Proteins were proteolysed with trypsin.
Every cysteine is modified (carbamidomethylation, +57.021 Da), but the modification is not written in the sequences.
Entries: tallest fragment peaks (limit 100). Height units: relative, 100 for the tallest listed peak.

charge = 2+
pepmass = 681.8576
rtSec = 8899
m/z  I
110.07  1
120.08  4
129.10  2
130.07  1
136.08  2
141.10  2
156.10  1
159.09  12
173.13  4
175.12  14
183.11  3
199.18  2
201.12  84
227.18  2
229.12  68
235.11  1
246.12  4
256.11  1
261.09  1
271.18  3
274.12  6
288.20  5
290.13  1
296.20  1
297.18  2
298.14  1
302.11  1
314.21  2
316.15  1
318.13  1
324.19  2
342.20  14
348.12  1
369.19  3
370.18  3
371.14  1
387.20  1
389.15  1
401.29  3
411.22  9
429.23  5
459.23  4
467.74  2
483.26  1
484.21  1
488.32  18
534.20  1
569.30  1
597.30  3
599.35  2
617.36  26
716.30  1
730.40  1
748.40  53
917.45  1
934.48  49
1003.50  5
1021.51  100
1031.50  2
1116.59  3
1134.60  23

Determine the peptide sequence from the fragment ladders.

Neutral precursor mass: 1361.701 Da, from m/z 681.8576 at charge 2+.

y series from the C-terminal end, starting value H2O + H+ (19.018):
y1 175.12: +156.10 = R
y2 288.20: +113.08 = L/I
y3 401.29: +113.09 = L/I
y4 488.32: +87.03 = S
y5 617.36: +129.04 = E
y6 748.40: +131.04 = M
y7 934.48: +186.08 = W
y8 1021.51: +87.03 = S
y9 1134.60: +113.09 = L/I
The gap from the last y ion to the whole peptide (MH+) is 228.11, which corresponds to maybe D + L/I, or E + V, or M + P; order not shown

b series, reading in from the N-terminus, initial value a proton (1.007):
b2 229.12: +228.11 = maybe D + L/I, or E + V, or M + P; order not shown
b3 342.20: +113.08 = L/I
b4 429.23: +87.03 = S

Partial sequence: <gap 228.11>LSWMESLLR. L stands for leucine or isoleucine, which have the same mass.

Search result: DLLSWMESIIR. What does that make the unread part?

The gap of 228.11 is DL, calculated 228.111.
The peptide's calculated mass is 1361.701 Da.

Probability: 99%
Labelled peaks:
159.09 imm W
175.12 y(1)
199.18 internal-LL-CO
201.12 a(2)
227.18 internal-LL
229.12 b(2)
246.12 internal-SW-CO
256.11 internal-SW-H2O
261.09 internal-ME
271.18 y(2)-NH3
274.12 internal-SW
288.20 y(2)
290.13 internal-WM-CO
314.21 a(3)
318.13 internal-WM
324.19 b(3)-H2O
342.20 b(3)
348.12 internal-MES
369.19 internal-LSW-H2O
387.20 internal-LSW
401.29 y(3)
411.22 b(4)-H2O
429.23 b(4)
459.23 y(7)-NH3(2+)
467.74 y(7)(2+)
488.32 y(4)
597.30 b(5)-H2O
599.35 y(5)-H2O
617.36 y(5)
730.40 y(6)-H2O
748.40 y(6)
917.45 y(7)-NH3
934.48 y(7)
1003.50 y(8)-H2O
1021.51 y(8)
1116.59 y(9)-H2O
1134.60 y(9)